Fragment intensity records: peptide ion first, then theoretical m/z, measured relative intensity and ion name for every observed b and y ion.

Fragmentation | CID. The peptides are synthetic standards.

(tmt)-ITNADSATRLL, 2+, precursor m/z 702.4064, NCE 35
343.254 14 b1
401.287 2 y3
444.302 5 b2
502.335 5 y4
558.345 10 b3
573.372 9 y5
580.317 21 b9²⁺
629.382 8 b4
636.859 11 b10²⁺
660.404 97 y6
744.409 100 b5
775.431 4 y7
831.441 11 b6
846.468 4 y8
902.478 10 b7
960.511 7 y9
1003.526 4 b8
1061.559 26 y10

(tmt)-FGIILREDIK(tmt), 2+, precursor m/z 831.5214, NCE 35
376.276 26 y1
377.239 9 b1
434.260 6 b2
465.310 1 b6²⁺
489.360 90 y2
501.811 2 y6²⁺
547.344 10 b3
558.353 3 y7²⁺
587.345 28 b8²⁺
604.387 9 y3
614.895 3 y8²⁺
643.887 6 b9²⁺
660.428 11 b4
733.429 8 y4
773.512 14 b5
889.530 5 y5
929.613 6 b6
1002.615 5 y6
1058.656 6 b7
1115.699 6 y7
1173.683 100 b8
1228.783 2 y8
1285.804 7 y9
1286.767 15 b9

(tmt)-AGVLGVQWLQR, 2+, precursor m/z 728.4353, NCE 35
301.207 21 b1
303.178 3 y2
358.229 42 b2
416.262 6 y3
457.297 76 b3
570.381 49 b4
602.341 19 y4
627.403 74 b5
829.468 14 y6
854.530 100 b7
886.489 91 y7
999.573 90 y8
1040.609 34 b8
1098.642 11 y9
1153.693 26 b9
1155.663 59 y10
1281.752 25 b10

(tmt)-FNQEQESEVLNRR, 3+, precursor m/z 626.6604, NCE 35
175.119 1 y1
223.135 3 y3²⁺
279.677 5 y4²⁺
329.211 62 y5²⁺
331.220 3 y2
377.239 22 b1
393.733 3 y6²⁺
437.249 86 y7²⁺
445.263 6 y3
491.282 28 b2
501.770 10 y8²⁺
558.347 22 y4
565.799 55 y9²⁺
619.340 31 b3
630.321 1 y10²⁺
657.415 9 y5
694.350 6 y11²⁺
748.383 100 b4
751.371 40 y12²⁺
786.458 3 y6
852.431 63 b12²⁺
873.490 7 y7
876.441 30 b5
1002.533 2 y8
1005.484 49 b6
1092.516 6 b7
1130.591 1 y9
1221.558 20 b8
1320.627 4 b9
1433.711 2 b10
1547.754 3 b11

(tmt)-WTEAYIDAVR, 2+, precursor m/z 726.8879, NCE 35
274.187 1 y2
345.224 71 y3
416.250 19 b1
460.251 4 y4
517.297 9 b2
573.336 4 y5
646.340 32 b3
717.377 32 b4
736.399 6 y6
807.436 33 y7
880.440 42 b5
936.479 13 y8
993.524 16 b6
1037.526 45 y9
1108.551 100 b7
1179.588 20 b8
1278.657 14 b9

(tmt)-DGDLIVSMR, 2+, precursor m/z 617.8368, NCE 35
175.119 2 y1
306.159 2 y2
345.197 18 b1
393.191 3 y3
402.219 2 b2
417.231 1 y7²⁺
445.742 4 y8²⁺
492.260 10 y4
517.246 93 b3
605.344 8 y5
630.330 22 b4
718.428 100 y6
743.414 37 b5
833.455 3 y7
842.482 36 b6
890.476 29 y8
929.514 18 b7
1060.555 8 b8

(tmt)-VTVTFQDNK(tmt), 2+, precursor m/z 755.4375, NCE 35
329.239 26 b1
376.276 13 y1
430.286 27 b2
490.319 100 y2
491.264 17 y6²⁺
529.355 26 b3
605.346 16 y3
630.402 26 b4
733.404 49 y4
777.471 10 b5
880.473 30 y5
905.529 14 b6
981.520 59 y6
1020.556 98 b7
1080.589 21 y7
1134.599 7 b8
1181.636 53 y8

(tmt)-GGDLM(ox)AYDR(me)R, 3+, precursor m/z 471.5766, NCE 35
173.121 89 y2²⁺
175.119 20 y1
230.635 44 y3²⁺
287.192 3 b1
312.167 13 y4²⁺
344.213 2 b2
345.236 13 y2
347.685 8 y5²⁺
421.203 12 y6²⁺
459.240 100 b3
460.263 51 y3
477.745 13 y7²⁺
563.769 3 y9²⁺
572.324 34 b4
619.805 26 b9²⁺
623.326 80 y4
694.363 4 y5
719.360 8 b5
790.397 23 b6
953.460 10 b7
954.483 3 y7
1068.487 29 b8
1069.510 13 y8

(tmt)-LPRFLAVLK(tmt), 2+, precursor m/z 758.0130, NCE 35
343.254 54 b1
376.276 74 y1
428.784 2 b5²⁺
440.307 1 b2
464.303 3 b6²⁺
489.360 65 y2
513.837 12 b7²⁺
538.363 2 y7²⁺
570.379 15 b8²⁺
586.889 100 y8²⁺
588.428 26 y3
596.408 20 b3
659.465 27 y4
743.477 7 b4
772.549 22 y5
856.561 10 b5
919.618 46 y6
927.598 14 b6
1026.666 39 b7
1075.719 2 y7
1139.750 59 b8
1172.772 58 y8

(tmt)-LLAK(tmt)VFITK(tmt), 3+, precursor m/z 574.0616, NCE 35
188.642 3 y1²⁺
343.254 30 b1
376.276 49 y1
418.776 2 y5²⁺
442.820 89 b4²⁺
456.338 23 b2
477.323 61 y2
492.355 100 b5²⁺
527.375 20 b3
565.889 93 b6²⁺
590.407 41 y3
597.405 19 y6²⁺
622.431 68 b7²⁺
632.923 52 y7²⁺
672.955 25 b8²⁺
689.465 64 y8²⁺
737.476 67 y4
836.544 25 y5
884.633 3 b4
983.702 3 b5
1130.770 3 b6
1243.854 3 b7

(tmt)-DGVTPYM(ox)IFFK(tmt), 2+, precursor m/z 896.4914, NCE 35
345.197 34 b1
376.276 39 y1
402.219 22 b2
501.287 59 b3
523.344 30 y2
547.301 4 y6²⁺
595.828 4 y7²⁺
602.335 100 b4
646.352 5 y8²⁺
670.413 54 y3
695.886 2 y9²⁺
699.387 1 b5
724.396 4 y10²⁺
783.497 29 y4
862.451 29 b6
930.532 5 y5
1009.486 14 b7
1093.595 5 y6
1122.570 22 b8
1190.648 88 y7
1269.639 16 b9
1291.696 35 y8
1390.764 5 y9
1416.707 16 b10
1447.786 27 y10

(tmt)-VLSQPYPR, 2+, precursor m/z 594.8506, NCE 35
175.119 3 y1
272.172 9 y2
329.239 39 b1
435.235 2 y3
442.323 27 b2
529.355 18 b3
532.288 39 y4
657.413 86 b4
660.346 7 y5
747.378 48 y6
754.466 6 b5
860.462 100 y7
917.529 66 b6
1014.582 5 b7

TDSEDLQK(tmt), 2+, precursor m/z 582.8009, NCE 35
217.082 8 b2
304.114 4 b3
376.276 100 y1
431.248 2 y5²⁺
433.157 11 b4
474.764 30 y6²⁺
504.334 98 y2
532.277 8 y7²⁺
548.183 22 b5
617.418 29 y3
661.268 39 b6
732.445 30 y4
789.326 37 b7
861.488 9 y5
948.520 8 y6